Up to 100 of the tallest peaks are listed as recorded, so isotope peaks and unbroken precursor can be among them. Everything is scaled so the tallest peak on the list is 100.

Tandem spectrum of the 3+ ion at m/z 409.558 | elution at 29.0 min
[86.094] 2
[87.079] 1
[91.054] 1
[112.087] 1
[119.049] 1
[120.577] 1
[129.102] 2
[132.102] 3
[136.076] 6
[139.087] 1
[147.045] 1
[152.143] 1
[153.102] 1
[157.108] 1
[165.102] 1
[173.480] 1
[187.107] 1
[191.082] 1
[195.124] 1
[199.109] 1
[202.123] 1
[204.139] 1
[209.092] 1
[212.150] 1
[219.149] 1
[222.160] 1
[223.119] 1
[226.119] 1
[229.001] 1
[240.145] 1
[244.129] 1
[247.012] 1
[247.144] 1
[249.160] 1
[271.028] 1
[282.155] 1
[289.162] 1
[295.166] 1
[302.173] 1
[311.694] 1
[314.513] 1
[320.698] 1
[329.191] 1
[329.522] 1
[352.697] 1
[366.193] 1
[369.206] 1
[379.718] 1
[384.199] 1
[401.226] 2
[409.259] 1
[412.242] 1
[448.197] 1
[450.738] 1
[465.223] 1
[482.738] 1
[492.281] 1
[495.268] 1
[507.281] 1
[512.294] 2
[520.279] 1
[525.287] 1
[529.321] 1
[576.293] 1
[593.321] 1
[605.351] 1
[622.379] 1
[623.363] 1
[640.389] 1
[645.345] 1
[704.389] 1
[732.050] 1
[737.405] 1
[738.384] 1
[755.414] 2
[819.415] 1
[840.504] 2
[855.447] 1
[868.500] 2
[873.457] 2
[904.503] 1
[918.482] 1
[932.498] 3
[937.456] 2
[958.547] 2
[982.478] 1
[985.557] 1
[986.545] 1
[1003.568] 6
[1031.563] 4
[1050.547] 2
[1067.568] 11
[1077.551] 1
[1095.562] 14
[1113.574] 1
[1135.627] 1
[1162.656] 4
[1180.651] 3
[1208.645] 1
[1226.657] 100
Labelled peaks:
* 86.094 = Imm-L/I
* 112.087 = Imm-R-NH3
* 132.102 = y1
* 136.076 = Imm-Y
* 240.145 = b2-CH4SO
* 295.166 = y2
* 352.697 = b6^2+
* 384.199 = b4-CH4SO
* 448.197 = b4
* 512.294 = b5-CH4SO
* 576.293 = b5
* 640.389 = b6-CH4SO
* 704.389 = b6
* 755.414 = b7-CH4SO
* 819.415 = b7
* 868.500 = b8-CH4SO
* 904.503 = a8
* 932.498 = b8
* 1031.563 = b9-CH4SO
* 1067.568 = a9
* 1077.551 = b9-H2O
* 1095.562 = b9
* 1226.657 = prec
Likeliest peptide: RM(+15.99)SGKKDLYL - 0.60

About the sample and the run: Sample organism: Homo sapiens. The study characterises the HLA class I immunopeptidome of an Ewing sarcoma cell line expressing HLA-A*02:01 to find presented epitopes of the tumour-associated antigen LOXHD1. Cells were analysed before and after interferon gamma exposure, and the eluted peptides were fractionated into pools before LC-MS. Sample conditions: run type: fraction series; strain: SK-N-MC expressing HLA-A*02:01; material: cells; health: Ewing sarcoma; treatment: untreated; extract: HLA class I peptides (bb7.2 immunoprecipitation); fraction: 8. Digestion enzyme: none used. Data were collected on Orbitrap Fusion.